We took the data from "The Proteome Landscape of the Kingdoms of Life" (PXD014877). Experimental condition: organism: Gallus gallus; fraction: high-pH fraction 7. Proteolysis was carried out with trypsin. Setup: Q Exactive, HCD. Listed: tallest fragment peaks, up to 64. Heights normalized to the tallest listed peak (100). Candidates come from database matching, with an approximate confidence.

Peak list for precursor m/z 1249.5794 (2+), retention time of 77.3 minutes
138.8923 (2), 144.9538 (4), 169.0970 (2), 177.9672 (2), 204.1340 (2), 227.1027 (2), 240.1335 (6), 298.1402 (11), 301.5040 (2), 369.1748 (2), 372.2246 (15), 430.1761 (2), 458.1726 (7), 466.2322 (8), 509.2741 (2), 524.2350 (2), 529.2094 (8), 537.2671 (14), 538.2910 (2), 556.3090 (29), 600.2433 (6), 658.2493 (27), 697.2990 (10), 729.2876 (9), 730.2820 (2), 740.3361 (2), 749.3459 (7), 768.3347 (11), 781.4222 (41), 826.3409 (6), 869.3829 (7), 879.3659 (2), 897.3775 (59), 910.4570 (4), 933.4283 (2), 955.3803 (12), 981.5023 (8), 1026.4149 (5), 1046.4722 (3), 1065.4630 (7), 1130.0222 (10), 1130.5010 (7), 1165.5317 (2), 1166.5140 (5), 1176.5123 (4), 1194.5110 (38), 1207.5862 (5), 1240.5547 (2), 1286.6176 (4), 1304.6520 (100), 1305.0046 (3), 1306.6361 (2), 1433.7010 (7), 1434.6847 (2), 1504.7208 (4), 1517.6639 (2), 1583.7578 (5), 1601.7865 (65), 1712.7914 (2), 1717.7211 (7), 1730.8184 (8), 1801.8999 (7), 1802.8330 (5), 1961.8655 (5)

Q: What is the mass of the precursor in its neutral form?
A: M = (m/z − 1.00728) × 2 = 2497.144 Da.

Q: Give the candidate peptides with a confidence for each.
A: PAAPEAC(cam)AEPAEPPEAEPQPSPAGK [99%]

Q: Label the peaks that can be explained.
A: b2 (169.0970), y2 (204.1340), PE internal (227.1027), b3 (240.1335), APE internal (298.1402), AAPE internal (369.1748), y4 (372.2246), PEAC(cam) internal (458.1726), b5 (466.2322), a6 (509.2741), PPEAE internal (524.2350), PEAC(cam)A internal (529.2094), b6 (537.2671), y6-H2O (538.2910), y6 (556.3090), PEAC(cam)AE internal (658.2493), b7 (697.2990), a8 (740.3361), b8 (768.3347), y8 (781.4222), a9 (869.3829), b9-H2O (879.3659), b9 (897.3775), y9 (910.4570), y10 (981.5023), b11 (1065.4630), y22++ (1130.0222), y23++ (1165.5317), a12 (1166.5140), b12-H2O (1176.5123), b12 (1194.5110), y12 (1207.5862), parent-H2O++ (1240.5547), y13-H2O (1286.6176), y13 (1304.6520), y14 (1433.7010), y15 (1504.7208), b15 (1517.6639), y16-H2O (1583.7578), y16 (1601.7865), y17-H2O (1712.7914), b17 (1717.7211), y17 (1730.8184), y19 (1961.8655)